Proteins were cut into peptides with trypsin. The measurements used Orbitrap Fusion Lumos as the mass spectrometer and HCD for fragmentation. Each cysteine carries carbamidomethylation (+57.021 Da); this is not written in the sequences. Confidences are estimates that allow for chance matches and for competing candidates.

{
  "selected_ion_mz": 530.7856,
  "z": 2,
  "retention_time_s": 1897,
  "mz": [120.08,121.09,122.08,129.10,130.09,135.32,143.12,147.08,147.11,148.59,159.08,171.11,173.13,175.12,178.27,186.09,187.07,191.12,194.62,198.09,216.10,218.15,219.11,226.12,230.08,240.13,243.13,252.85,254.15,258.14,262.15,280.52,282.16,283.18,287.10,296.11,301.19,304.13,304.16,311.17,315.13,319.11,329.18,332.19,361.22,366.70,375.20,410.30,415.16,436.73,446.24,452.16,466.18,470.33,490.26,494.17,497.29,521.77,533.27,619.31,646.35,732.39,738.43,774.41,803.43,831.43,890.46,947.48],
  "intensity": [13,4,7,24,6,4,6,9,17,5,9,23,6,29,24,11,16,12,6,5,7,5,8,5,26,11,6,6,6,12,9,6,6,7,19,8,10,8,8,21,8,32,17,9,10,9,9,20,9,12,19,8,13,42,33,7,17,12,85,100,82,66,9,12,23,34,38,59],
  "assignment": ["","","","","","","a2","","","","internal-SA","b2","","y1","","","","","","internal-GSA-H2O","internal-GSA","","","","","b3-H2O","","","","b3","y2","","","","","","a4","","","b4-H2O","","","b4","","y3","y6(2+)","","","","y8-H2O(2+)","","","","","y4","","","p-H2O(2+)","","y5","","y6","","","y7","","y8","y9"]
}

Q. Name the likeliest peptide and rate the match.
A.
* LGSAIEEVSR (99%)